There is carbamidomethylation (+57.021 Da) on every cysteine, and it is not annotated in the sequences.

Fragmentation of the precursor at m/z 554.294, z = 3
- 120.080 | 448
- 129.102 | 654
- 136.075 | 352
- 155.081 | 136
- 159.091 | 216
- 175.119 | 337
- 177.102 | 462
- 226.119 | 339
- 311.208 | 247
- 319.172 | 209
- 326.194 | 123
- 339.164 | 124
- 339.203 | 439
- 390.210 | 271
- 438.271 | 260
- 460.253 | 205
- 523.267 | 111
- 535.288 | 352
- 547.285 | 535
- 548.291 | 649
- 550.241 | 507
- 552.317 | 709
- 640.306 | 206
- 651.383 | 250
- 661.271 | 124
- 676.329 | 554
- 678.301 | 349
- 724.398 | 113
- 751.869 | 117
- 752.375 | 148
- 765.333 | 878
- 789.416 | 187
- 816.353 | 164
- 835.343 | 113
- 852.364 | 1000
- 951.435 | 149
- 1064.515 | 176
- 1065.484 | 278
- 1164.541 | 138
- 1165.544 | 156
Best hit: QQVLKSGMLESGIDR
Match confidence: 90%
PTMs: none | Formula: C69H121N21O24S | Calculated monoisotopic mass: 1659.8614 Da | Share of listed intensity explained: 23% | Protein: Biorientation of chromosomes in cell division protein 1-like 1 (BOD1L1, Q8NFC6) | Position in protein: 119-133 | Species: Homo sapiens | Measured neutral mass: 1659.860 Da | Stretches of unproven order: Q1-K5, S6-M8, G12-D14
Explained peaks: y1 175.119 | b3-17 339.164 | y4 460.253 | y5 547.285 | parent-18^3 548.291 | y6 676.329 | b7-17 724.398 | y7 789.416 | y10 1064.515
Likely interfering peptide: GVPGAIVNVSSQCSQR (3+, m/z 553.61): y3 390.210 | y4 550.241 | y5 678.301 | y6 765.333 | y7 852.364 | y8 951.435 | y9 1065.484 | y10 1164.541

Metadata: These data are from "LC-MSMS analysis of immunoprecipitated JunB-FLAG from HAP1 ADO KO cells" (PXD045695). Sample: Homo sapiens. Recorded for this sample: strain: HAP1; material: cells; genotype: ADO knockout, transfected with JUNB-FLAG plasmid; health: chronic myelogenous leukemia derived cell line; treatment: non-targeting control siRNA; dose: 25 nM siRNA; medium: IMDM; extract: JUNB-FLAG immunoprecipitation (Flag-Trap), Arg-C digest. The mass spectrometer used was Orbitrap Eclipse, with HCD as the fragmentation method.